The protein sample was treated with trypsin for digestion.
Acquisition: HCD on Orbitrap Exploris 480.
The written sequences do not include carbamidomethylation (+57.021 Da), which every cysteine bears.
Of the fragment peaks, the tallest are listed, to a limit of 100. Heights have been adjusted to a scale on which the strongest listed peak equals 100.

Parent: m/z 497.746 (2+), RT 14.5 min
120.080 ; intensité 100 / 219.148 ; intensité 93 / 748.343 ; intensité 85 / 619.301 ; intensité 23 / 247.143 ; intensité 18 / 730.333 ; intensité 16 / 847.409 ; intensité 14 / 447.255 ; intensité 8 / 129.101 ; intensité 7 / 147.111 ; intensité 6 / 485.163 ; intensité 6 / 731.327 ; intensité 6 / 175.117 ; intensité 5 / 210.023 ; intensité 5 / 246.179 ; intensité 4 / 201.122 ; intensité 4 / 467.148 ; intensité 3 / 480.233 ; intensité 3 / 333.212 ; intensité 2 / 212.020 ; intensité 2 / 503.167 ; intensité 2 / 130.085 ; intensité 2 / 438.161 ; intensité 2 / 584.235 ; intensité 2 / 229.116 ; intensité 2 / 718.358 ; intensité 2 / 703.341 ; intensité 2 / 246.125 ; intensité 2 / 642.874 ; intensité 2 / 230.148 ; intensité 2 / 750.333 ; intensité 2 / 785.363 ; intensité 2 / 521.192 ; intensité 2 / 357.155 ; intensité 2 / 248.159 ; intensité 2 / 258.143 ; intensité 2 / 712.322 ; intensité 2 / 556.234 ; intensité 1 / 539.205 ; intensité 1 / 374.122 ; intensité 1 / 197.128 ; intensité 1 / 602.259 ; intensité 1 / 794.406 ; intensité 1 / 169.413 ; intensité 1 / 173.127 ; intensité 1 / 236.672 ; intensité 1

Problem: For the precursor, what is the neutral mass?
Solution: M = (m/z − 1.00728) × 2 = 993.477 Da.

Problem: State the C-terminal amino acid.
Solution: K = lysine.

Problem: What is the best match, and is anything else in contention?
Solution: FVEGDNSVK (99%)

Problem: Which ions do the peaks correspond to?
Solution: {"imm F": 120.080, "y1-H2O": 129.101, "y1-NH3": 130.085, "y1": 147.111, "int(VE-CO)": 201.122, "a2": 219.148, "int(VE)": 229.116, "y2": 246.179, "b2": 247.143, "y3": 333.212, "y4": 447.255, "y6": 619.301, "y7-H2O": 730.333, "y7": 748.343, "y8": 847.409}

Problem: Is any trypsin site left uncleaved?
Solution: No missed sites.

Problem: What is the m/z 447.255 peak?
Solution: For m/z 447.255, the assignment is y4: the last 4 residues (NSVK), charge 1+.

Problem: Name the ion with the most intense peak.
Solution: The peak at m/z 120.080 comes from imm F, that is, the immonium ion of phenylalanine.

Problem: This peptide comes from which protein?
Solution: Large ribosomal subunit protein mL50 (mrpl-50, Q22623), residues 125 to 133.